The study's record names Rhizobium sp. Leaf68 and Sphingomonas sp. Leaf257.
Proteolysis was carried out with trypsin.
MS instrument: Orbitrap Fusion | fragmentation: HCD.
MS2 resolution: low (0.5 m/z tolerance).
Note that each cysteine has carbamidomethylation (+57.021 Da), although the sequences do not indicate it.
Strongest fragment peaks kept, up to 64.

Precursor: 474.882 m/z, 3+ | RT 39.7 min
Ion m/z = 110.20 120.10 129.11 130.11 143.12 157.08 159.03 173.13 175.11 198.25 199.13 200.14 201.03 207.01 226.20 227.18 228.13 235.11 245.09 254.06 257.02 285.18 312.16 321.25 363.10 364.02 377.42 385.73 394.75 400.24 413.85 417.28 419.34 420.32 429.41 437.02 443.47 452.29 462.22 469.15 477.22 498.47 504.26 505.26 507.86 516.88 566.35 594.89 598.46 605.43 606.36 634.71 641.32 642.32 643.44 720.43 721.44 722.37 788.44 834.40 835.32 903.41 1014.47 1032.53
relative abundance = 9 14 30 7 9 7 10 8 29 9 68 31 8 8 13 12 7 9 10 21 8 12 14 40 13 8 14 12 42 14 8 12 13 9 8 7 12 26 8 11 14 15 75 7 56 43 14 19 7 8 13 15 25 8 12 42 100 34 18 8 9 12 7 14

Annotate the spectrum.
y1: 175.11
y3: 417.28
y4: 504.26
y5: 641.32
y5^2+: 321.25
y6: 788.44
y6^2+: 394.75
y7: 903.41
y7^2+: 452.29
y8: 1032.53
y8^2+: 516.88
y9^2+: 566.35
y10^2+: 594.89
b2: 235.11
y1-H2O: 157.08
y3-NH3: 400.24
y6-H2O^2+: 385.73
y8-H2O: 1014.47
y8-H2O^2+: 507.86
a2: 207.01
prec-H2O^3+: 469.15
H immonium: 110.20
F immonium: 120.10
y4 iso1: 505.26
y5 iso1: 642.32

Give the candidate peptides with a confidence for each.
M[Oxidation]SGVEDFHSLER (0.99)

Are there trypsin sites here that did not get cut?
Zero.